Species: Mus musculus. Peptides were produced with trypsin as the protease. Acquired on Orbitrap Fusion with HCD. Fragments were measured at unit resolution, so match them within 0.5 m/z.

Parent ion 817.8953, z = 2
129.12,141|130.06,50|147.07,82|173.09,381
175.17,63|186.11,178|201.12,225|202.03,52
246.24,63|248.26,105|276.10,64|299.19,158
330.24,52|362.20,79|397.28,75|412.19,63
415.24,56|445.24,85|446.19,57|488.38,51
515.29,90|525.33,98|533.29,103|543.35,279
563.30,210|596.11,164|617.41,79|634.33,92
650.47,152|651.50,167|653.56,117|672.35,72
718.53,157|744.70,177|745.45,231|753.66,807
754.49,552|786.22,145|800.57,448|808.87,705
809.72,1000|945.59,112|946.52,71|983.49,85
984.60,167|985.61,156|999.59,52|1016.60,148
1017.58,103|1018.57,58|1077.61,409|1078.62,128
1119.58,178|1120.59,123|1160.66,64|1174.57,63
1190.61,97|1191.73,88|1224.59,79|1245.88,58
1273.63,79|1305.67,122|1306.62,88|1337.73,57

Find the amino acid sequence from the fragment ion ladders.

Precursor at m/z 817.8953 and 2+, hence neutral mass 1633.776 Da.

y ladder, starting at 19.018 for water plus a proton, read from the C-terminus:
y1 147.07: +128.05 = K/Q
y2 248.26: +101.19 = T
y3 362.20: +113.94 = N
y5 617.41: +255.21 = a gap consistent with R + V
y6 745.45: +128.04 = K/Q
y8 945.59: +200.14 = a gap consistent with A + E, or C + P, or L/I + S, or T + V
y9 1016.60: +71.01 = A
y10 1119.58: +102.98 = C
y11 1190.61: +71.03 = A
y12 1305.67: +115.06 = D
From the last y ion up to MH+: 329.11 = a gap, left open

The b series is read from the N-terminus and starts from a proton (1.007):
b2 201.12: +200.11 = a gap consistent with A + E, or C + P, or L/I + S, or T + V
b3 330.24: +129.12 = E
b4 445.24: +115.00 = D
b 1174.57: +729.33 = a gap, left open
b 1273.63: +99.06 = V
From the end of the b ladder to the whole peptide (MH+, less water): 343.14 = a gap, left open

Between the cleavages of b 1174.57 and y 617.41, by the precursor mass: 156.19 = R

These steps get as far as <gap 200.11>EDACA<gap 200.14>(K/Q)RVNT(K/Q), leaving the gaps open.

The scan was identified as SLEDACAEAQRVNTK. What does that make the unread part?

The gap of 200.11 is SL, calculated 200.116.
The gap of 200.14 is EA, calculated 200.080.
Its calculated mass is 1633.773 Da, and the precursor gives 1633.776.

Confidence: confident, 99%
Peak identities: y1 at 147.07; y2 at 248.26; y3 at 362.20; y5 at 617.41; y6 at 745.45; y8 at 945.59; y9 at 1016.60; y10 at 1119.58; y11 at 1190.61; y11^2 at 596.11; y12 at 1305.67; y12^2 at 653.56; b2 at 201.12; b3 at 330.24; b4 at 445.24; b11 at 1174.57; b12 at 1273.63; y1-H2O at 129.12; y9-NH3 at 999.59; b7-H2O at 672.35; a2 at 173.09; a5 at 488.38; precursor-H2O^2 at 808.87; precursor-NH3^2 at 809.72; y8 13C at 946.52; y9 13C at 1017.58; y10 13C at 1120.59; y11 13C at 1191.73; y12 13C at 1306.62